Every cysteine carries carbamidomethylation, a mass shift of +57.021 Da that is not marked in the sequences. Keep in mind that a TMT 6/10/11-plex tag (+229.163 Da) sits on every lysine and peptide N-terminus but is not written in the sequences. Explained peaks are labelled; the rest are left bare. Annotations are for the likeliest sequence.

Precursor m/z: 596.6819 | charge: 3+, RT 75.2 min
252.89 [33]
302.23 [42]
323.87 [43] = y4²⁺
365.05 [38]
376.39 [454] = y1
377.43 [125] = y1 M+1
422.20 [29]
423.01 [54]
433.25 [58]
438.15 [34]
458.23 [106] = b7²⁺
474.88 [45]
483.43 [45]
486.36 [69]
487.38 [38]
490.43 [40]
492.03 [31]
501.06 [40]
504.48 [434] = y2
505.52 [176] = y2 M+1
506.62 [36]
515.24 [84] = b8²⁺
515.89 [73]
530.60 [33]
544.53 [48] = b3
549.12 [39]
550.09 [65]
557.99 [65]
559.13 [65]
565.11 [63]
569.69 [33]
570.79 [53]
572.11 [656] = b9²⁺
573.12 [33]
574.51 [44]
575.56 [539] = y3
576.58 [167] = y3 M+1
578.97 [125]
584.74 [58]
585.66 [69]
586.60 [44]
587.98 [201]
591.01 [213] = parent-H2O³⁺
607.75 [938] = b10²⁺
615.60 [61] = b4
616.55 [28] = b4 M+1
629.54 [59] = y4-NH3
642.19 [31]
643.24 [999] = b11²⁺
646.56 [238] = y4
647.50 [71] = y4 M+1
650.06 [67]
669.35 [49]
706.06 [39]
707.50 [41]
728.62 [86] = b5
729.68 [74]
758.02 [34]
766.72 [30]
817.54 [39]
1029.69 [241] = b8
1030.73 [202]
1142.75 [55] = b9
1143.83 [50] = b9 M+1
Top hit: NTVALDADIAAQK [99%]
Modified residues: only the fixed ones
Molecular formula: C72[13C]8H136N18[15N]2O25
Monoisotopic mass: 1787.0195 Da
Precursor error: +2.5 ppm
Intensity explained: 72%
From protein: Very low-density lipoprotein receptor (Vldlr, P98156)
Protein positions: 470-482
Taxon: Mus musculus
Precursor neutral mass: 1787.024 Da

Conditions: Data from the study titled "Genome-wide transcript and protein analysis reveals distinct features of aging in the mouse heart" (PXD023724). The sample analysed here came from Mus musculus. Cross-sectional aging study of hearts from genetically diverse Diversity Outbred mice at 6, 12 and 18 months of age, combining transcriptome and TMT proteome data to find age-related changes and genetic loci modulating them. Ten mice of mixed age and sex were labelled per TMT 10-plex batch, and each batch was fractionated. Conditions of this sample: strain: Diversity Outbred; material: heart; mixed in run: 10 mice of ages 6, 12 and 18 months, both sexes. Digestion was done with trypsin. Acquisition: CID on Orbitrap Fusion. MS2 resolution: low (0.5 m/z tolerance).